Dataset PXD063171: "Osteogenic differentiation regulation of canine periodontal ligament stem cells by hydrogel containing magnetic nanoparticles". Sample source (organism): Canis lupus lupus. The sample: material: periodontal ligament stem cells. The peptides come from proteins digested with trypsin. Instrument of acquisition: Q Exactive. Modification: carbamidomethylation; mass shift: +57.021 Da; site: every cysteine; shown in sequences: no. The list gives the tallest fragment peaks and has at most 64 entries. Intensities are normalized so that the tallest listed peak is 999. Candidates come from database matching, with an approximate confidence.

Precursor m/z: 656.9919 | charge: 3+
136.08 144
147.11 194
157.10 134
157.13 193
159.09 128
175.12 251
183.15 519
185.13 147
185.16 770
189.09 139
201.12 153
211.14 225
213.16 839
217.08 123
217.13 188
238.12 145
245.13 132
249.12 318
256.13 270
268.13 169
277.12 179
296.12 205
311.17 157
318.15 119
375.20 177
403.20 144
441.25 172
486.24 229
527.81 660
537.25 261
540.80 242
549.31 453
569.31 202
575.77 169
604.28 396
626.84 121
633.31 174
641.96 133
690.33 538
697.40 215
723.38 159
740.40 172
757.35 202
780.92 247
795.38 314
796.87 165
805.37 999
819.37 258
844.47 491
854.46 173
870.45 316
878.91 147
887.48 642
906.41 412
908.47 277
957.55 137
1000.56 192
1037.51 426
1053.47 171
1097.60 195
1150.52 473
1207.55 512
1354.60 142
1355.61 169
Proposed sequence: LVFPGTFGPFSEGFSHSR
Chance of being right: 0.99
Other contenders: none found
Elemental formula: C93H129N23O25; Precursor error: +0.4 ppm; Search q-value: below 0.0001; Protein match: Sequestosome-1 (SQSTM1, A0A8C0QJ48); Observed mass: 1967.954 Da; Residues whose order the peaks leave open: L1-V2, P4-T6, S15-S17
Labelled peaks:
  805.37 y15^2
  213.16 b2
  185.16 a2
  690.33 y6
  1207.55 y11
  1150.52 y10
  906.41 y8
  604.28 y11^2
  256.13 internal PGT
  537.25 y15^3
  819.37 y7
  175.12 y1
  486.24 y4
  633.31 y5
  1053.47 y9
  1355.61 y12 iso1
  575.77 y10^2
  796.87 y15-NH3^2
  878.91 y16^2
  238.12 internal PGT-H2O
  403.20 internal FPGT
  1354.60 y12
  245.13 y2-NH3